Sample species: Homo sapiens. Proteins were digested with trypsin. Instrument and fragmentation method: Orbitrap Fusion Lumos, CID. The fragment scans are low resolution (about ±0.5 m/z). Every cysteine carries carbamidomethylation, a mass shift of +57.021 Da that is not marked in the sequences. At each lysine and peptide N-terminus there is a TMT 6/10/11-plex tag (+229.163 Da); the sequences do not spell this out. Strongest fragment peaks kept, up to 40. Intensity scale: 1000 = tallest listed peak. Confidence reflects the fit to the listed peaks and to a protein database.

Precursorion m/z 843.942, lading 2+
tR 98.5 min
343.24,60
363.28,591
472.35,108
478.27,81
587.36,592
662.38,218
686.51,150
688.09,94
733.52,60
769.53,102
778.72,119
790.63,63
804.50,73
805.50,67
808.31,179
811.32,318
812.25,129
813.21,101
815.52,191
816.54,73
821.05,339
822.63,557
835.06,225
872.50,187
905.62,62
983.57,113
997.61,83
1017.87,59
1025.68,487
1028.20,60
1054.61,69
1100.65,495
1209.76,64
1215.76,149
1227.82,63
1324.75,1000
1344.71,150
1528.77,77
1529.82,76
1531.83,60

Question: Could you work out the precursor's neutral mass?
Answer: That works out to 1685.869 Da: (m/z − 1.00728) × 2.

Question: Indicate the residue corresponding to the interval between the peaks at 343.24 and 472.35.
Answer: The interval measures 129.11 and matches glutamate (E), residue mass 129.04.

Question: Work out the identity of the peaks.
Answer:
363.28 y3
478.27 y4
662.38 y6
872.50 y8
1100.65 y10
1215.76 y11
1344.71 y12
343.24 b1
472.35 b2
587.36 b3
686.51 b4
815.52 b5
1025.68 b7
1209.76 b9
1324.75 b10
983.57 y9-H2O
997.61 a7
835.06 precursor-H2O^2+
816.54 b5 isotope

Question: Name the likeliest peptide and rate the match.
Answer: IEDVT(+27.99)PIPSDSTR (prob. 90%)

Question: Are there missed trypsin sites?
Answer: There are none.

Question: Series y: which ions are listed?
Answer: y3, y4, y6, y8, y10, y11 and y12.

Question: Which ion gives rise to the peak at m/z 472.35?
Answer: Ion b2 is the peak at m/z 472.35: the first 2 residues (IE), charge 1+.